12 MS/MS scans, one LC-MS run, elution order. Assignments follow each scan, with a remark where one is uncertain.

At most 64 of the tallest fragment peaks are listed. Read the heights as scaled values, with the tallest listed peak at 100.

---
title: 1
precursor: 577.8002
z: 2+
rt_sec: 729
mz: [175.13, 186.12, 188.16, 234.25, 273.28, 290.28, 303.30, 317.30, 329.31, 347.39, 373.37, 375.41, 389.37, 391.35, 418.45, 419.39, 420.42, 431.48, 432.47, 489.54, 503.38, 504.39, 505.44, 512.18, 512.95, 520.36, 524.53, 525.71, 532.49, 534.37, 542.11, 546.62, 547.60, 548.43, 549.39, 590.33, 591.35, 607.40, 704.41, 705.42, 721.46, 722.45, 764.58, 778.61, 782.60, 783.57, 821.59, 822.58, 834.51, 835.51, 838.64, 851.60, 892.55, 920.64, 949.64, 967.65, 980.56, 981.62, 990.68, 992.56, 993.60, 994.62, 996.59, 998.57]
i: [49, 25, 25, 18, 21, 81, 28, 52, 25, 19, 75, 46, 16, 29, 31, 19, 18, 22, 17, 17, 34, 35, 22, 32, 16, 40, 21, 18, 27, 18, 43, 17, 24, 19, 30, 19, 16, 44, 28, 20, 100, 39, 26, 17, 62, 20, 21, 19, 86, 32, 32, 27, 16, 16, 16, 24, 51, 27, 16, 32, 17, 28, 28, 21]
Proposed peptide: no peptide assigned

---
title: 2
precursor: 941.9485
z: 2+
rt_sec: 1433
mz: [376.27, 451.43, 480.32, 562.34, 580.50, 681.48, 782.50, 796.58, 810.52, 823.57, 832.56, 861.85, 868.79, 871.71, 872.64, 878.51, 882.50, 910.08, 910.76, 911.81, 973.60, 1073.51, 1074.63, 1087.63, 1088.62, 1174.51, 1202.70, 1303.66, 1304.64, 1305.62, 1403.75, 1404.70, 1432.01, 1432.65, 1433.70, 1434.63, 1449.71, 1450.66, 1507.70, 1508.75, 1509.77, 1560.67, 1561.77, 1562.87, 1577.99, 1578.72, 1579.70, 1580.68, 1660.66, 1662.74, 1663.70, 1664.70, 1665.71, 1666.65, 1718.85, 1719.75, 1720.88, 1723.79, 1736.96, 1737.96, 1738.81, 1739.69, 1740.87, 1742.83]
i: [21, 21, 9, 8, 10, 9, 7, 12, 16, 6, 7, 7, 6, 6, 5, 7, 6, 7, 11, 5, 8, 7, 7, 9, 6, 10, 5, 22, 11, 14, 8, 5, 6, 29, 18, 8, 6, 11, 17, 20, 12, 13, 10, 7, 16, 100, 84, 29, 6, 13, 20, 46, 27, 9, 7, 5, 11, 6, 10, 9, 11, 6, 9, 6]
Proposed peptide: none found

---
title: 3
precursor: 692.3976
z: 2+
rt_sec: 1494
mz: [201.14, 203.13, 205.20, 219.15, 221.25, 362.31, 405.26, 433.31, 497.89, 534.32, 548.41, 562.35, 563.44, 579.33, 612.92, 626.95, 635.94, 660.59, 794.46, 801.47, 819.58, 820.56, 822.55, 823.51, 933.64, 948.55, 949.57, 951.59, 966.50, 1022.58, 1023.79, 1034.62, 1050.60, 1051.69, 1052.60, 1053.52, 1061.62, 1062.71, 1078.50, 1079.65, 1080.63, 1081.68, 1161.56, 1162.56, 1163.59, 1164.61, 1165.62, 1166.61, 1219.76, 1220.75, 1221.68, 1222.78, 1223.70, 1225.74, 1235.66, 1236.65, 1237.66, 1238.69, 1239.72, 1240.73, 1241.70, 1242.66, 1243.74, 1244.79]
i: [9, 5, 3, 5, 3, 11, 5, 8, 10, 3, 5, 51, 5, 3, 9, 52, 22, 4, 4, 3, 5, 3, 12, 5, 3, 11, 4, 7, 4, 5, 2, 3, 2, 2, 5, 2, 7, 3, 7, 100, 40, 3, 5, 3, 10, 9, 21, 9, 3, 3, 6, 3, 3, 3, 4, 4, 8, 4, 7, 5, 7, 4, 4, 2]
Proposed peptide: (+304.21)-GAEK(+304.21)EEL [45%]; else (+304.21)-GTVFITQTGR [15%]
Labelled peaks, assuming the first: {"626.95": "b6 2+", "562.35": "b3", "822.55": "y4", "362.31": "b1", "497.89": "b4 2+", "433.31": "b2", "951.59": "y5", "1022.58": "y6", "405.26": "a2", "563.44": "b3 M+1", "823.51": "y4 M+1", "1235.66": "b6-NH3", "1236.65": "b6-NH3 M+1", "534.32": "a3", "933.64": "y5-H2O"}

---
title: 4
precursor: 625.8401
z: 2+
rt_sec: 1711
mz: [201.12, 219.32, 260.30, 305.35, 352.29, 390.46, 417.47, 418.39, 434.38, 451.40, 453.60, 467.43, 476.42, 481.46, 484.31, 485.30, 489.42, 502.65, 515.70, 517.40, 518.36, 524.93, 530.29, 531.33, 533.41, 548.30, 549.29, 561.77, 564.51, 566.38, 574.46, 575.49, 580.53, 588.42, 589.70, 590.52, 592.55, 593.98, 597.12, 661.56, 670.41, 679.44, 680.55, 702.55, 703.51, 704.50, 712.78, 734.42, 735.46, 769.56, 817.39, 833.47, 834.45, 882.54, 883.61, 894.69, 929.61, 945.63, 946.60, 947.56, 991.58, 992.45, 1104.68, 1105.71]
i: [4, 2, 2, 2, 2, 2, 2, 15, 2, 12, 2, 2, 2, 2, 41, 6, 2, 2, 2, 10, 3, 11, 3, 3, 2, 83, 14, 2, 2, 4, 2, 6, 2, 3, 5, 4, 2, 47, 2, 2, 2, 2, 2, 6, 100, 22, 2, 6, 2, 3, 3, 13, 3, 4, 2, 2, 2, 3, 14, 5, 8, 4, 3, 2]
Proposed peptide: (+304.21)-LVADPM(+15.99)ER [80%]
Labelled peaks: {"703.51": "b4", "548.30": "y4", "704.50": "b4 M+1", "418.39": "b1", "549.29": "y4 M+1", "833.47": "y7", "451.40": "y3", "517.40": "b2", "734.42": "y6", "947.56": "b6", "834.45": "y7 M+1", "588.42": "b3", "530.29": "y4-H2O", "518.36": "b2 M+1", "489.42": "a2", "735.46": "y6 M+1"}

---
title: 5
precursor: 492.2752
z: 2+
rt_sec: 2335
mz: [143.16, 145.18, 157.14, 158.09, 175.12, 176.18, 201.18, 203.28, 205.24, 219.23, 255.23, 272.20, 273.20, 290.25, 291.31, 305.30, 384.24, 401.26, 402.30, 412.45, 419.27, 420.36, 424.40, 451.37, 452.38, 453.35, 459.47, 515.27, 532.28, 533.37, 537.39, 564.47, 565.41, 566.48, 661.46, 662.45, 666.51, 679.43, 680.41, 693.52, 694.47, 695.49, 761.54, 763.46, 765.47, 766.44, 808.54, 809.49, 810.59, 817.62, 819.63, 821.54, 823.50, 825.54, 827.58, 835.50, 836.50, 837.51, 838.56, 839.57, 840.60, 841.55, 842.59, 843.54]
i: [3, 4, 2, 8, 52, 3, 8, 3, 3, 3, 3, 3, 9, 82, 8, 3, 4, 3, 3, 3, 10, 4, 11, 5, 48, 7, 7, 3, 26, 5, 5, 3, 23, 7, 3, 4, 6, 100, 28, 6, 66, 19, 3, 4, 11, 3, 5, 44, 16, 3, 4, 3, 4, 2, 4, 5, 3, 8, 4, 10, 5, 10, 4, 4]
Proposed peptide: unassigned

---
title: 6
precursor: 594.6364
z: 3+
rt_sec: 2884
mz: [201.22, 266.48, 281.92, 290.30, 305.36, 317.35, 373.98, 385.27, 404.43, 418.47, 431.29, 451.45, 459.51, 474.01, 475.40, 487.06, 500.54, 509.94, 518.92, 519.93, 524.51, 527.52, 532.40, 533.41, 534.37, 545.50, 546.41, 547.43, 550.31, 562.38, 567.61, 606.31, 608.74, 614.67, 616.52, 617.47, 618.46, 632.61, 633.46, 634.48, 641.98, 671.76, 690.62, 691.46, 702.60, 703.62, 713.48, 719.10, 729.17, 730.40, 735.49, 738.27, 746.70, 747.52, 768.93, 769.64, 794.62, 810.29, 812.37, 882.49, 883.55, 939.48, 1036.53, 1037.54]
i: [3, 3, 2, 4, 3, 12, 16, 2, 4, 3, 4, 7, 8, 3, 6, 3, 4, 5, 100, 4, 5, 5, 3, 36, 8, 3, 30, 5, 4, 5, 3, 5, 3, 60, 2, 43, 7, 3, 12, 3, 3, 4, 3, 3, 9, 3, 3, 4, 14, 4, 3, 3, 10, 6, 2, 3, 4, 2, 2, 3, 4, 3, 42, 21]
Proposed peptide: no reliable match

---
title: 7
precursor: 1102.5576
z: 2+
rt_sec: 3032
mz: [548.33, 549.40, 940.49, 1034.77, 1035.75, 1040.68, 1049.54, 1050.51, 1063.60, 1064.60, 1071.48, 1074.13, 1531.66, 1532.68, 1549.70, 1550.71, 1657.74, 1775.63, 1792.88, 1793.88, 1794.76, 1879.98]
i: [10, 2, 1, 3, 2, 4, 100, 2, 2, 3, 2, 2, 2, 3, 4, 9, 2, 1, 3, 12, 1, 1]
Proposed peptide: unidentified

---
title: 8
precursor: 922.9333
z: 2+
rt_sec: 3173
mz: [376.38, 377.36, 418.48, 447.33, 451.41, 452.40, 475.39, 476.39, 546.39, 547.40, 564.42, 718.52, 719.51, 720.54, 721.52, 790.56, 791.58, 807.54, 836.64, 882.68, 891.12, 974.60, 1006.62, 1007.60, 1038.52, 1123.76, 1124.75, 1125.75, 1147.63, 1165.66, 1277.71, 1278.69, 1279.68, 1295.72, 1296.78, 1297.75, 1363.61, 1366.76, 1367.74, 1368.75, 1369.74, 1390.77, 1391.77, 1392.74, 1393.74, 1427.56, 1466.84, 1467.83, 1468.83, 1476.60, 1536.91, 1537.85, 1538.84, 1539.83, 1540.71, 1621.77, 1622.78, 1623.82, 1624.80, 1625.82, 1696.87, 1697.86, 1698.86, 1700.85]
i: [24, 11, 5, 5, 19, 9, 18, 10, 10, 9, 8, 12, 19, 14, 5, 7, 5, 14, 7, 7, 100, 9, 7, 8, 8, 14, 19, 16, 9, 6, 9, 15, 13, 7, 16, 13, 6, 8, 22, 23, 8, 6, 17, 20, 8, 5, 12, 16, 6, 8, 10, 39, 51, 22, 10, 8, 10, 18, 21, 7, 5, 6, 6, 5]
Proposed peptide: unassigned

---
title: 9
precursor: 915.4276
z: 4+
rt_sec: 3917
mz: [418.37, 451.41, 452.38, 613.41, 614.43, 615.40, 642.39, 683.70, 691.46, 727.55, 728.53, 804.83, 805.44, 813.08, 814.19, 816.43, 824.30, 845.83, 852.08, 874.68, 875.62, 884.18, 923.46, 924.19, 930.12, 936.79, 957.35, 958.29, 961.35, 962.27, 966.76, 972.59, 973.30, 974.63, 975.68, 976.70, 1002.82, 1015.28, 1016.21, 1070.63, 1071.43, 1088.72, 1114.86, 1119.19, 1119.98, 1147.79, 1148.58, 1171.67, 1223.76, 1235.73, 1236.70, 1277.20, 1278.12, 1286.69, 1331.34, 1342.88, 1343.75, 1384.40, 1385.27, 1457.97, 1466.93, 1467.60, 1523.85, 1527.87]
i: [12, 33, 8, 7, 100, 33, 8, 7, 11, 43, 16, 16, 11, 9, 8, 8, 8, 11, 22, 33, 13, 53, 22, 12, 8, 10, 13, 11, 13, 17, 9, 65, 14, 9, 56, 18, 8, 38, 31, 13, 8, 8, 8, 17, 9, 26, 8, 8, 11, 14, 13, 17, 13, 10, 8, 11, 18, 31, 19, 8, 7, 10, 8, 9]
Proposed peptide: unknown

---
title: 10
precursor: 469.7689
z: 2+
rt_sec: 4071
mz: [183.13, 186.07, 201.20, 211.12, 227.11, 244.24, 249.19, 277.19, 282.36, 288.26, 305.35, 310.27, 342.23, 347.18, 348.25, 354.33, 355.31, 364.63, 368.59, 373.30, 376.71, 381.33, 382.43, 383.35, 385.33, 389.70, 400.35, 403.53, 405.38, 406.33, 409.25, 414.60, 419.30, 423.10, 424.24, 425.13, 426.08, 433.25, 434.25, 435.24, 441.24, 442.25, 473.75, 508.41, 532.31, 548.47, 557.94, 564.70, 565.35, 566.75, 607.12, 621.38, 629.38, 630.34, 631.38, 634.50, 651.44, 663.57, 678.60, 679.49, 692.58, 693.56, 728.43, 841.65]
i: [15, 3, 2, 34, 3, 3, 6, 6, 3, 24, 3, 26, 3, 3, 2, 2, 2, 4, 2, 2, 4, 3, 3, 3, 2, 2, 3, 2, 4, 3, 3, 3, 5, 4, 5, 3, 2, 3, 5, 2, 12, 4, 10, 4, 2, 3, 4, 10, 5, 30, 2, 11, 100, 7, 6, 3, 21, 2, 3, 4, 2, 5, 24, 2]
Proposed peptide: unidentified

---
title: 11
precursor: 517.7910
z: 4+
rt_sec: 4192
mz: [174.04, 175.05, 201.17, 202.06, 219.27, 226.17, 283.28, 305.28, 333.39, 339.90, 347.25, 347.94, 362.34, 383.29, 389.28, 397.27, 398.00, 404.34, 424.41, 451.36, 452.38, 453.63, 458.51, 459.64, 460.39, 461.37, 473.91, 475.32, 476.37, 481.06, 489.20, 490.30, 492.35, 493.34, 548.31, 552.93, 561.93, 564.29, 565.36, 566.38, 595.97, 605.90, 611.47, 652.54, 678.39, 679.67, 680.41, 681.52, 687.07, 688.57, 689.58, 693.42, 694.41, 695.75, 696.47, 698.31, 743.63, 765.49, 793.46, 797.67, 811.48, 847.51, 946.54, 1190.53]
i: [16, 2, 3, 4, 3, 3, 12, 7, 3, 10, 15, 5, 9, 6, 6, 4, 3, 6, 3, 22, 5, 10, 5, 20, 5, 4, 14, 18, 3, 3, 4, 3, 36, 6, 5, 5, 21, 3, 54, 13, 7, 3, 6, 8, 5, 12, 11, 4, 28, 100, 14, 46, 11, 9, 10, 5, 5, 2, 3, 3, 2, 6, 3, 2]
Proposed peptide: (+304.21)-FLLSHENLNMNK(+304.21) [95%]
Labelled peaks: {"565.36": "y2 or b2", "687.07": "b9 2+ or y9-H2O 2+", "451.36": "y1", "283.28": "y2 2+ or b2 2+", "339.90": "b3 2+ or y3-H2O 2+", "696.47": "y3", "695.75": "y9 2+", "652.54": "y8 2+", "793.46": "y4-NH3", "424.41": "a1", "765.49": "b4"}

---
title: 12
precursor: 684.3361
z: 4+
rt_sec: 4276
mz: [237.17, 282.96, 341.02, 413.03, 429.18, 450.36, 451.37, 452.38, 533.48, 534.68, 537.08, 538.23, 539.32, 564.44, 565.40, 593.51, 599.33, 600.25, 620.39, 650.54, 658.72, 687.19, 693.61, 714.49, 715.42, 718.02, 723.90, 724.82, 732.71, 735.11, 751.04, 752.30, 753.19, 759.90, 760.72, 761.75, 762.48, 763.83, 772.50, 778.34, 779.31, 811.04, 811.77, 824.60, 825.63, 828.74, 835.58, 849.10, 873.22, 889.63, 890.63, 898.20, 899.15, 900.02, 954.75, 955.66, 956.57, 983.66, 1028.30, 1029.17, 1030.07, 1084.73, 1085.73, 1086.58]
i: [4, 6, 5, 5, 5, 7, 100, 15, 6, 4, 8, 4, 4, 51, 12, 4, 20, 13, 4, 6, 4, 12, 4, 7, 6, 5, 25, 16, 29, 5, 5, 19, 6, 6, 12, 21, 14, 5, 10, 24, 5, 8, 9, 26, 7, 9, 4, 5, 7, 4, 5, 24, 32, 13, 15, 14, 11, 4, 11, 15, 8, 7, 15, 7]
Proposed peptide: no reliable match

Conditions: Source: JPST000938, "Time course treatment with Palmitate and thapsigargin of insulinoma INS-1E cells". The sample material stems from Rattus rattus. Digestion enzyme: trypsin. Mass spectrometer: LTQ Orbitrap Velos. Fragmentation method: CID. Low-resolution MS/MS; allow 0.5 m/z on fragment masses.